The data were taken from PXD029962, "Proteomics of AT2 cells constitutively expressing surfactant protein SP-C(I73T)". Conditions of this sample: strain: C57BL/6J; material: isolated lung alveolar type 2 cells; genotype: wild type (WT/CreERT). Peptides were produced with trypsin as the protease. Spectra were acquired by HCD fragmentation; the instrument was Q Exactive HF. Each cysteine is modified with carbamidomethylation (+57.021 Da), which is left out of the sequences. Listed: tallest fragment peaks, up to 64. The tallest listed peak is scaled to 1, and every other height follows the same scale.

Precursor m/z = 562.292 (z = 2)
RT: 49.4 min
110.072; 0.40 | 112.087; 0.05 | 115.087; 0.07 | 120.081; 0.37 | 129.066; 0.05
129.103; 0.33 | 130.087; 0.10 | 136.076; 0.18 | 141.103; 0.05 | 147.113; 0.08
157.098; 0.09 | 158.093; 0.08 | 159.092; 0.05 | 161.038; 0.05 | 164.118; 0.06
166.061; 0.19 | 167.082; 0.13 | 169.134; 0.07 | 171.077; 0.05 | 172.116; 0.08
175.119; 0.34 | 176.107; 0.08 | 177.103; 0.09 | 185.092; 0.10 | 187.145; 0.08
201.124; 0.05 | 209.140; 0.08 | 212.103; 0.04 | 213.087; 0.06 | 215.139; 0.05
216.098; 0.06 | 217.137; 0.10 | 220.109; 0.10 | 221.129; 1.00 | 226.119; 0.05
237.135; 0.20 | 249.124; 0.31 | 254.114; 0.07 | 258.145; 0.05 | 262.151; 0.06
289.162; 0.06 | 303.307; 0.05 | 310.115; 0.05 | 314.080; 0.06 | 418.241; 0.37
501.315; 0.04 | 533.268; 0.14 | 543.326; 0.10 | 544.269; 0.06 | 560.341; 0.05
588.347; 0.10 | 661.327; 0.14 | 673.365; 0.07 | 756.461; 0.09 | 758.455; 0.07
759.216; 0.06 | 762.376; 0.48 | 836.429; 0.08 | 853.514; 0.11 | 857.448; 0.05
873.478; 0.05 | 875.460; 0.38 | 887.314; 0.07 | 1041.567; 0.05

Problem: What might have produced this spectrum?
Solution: TFLTQDGVSR
Certainty: confident

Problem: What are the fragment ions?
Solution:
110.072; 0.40 ? | 112.087; 0.05 immonium R-NH3 | 115.087; 0.07 ? | 120.081; 0.37 immonium F | 129.066; 0.05 ?
129.103; 0.33 internal GV-CO | 130.087; 0.10 ? | 136.076; 0.18 ? | 141.103; 0.05 ? | 147.113; 0.08 ?
157.098; 0.09 internal GV | 158.093; 0.08 y_1-NH3 | 159.092; 0.05 ? | 161.038; 0.05 ? | 164.118; 0.06 ?
166.061; 0.19 ? | 167.082; 0.13 ? | 169.134; 0.07 ? | 171.077; 0.05 ? | 172.116; 0.08 ?
175.119; 0.34 y_1 | 176.107; 0.08 ? | 177.103; 0.09 ? | 185.092; 0.10 ? | 187.145; 0.08 internal LT-CO
201.124; 0.05 ? | 209.140; 0.08 ? | 212.103; 0.04 ? | 213.087; 0.06 ? | 215.139; 0.05 internal LT
216.098; 0.06 ? | 217.137; 0.10 ? | 220.109; 0.10 ? | 221.129; 1.00 a_2 | 226.119; 0.05 ?
237.135; 0.20 ? | 249.124; 0.31 b_2 | 254.114; 0.07 ? | 258.145; 0.05 ? | 262.151; 0.06 y_2
289.162; 0.06 ? | 303.307; 0.05 ? | 310.115; 0.05 ? | 314.080; 0.06 ? | 418.241; 0.37 y_4
501.315; 0.04 ? | 533.268; 0.14 y_5 | 543.326; 0.10 ? | 544.269; 0.06 ? | 560.341; 0.05 ?
588.347; 0.10 ? | 661.327; 0.14 y_6 | 673.365; 0.07 ? | 756.461; 0.09 ? | 758.455; 0.07 ?
759.216; 0.06 ? | 762.376; 0.48 y_7 | 836.429; 0.08 ? | 853.514; 0.11 ? | 857.448; 0.05 y_8-H2O
873.478; 0.05 ? | 875.460; 0.38 y_8 | 887.314; 0.07 ? | 1041.567; 0.05 ?